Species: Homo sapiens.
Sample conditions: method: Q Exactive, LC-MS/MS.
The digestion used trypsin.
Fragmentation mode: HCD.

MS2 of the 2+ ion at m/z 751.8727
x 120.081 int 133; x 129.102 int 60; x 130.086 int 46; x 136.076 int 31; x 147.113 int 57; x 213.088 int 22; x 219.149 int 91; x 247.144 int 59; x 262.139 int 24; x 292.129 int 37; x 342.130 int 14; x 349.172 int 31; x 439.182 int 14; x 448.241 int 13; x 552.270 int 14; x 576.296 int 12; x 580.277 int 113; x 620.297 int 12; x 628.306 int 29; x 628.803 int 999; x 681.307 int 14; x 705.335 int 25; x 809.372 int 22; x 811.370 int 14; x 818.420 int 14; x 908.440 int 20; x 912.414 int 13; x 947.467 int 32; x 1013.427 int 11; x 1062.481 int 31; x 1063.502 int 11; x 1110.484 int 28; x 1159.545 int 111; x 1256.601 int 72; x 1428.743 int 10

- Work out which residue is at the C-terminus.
  Lysine, written K.

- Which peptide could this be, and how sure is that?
  VFPPDEIEQVSN(deam)K [firm]

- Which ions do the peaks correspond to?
  120.081: immonium F
129.102: y1-H2O
130.086: y1-NH3
147.113: y1
213.088: int. PD
219.149: a2
247.144: b2
262.139: y2
342.130: int. PDE
349.172: y3
439.182: int. PPDE
448.241: y4
576.296: y5
580.277: y10²⁺
620.297: y11-NH3²⁺
628.803: y11²⁺
681.307: int. PPDEIE
705.335: y6
818.420: y7
947.467: y8
1062.481: y9
1159.545: y10
1256.601: y11

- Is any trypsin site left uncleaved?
  No site was missed.

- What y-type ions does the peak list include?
  y1, y2, y3, y4, y5, y6, y7, y8, y9, y10 and y11.

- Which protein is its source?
  Mitochondrial carrier homolog 1 (MTCH1, Q9NZJ7), residues 172 to 184.

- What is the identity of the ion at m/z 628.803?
  For m/z 628.803, the assignment is y11²⁺: the last 11 residues (PPDEIEQVSNK), charge 2+.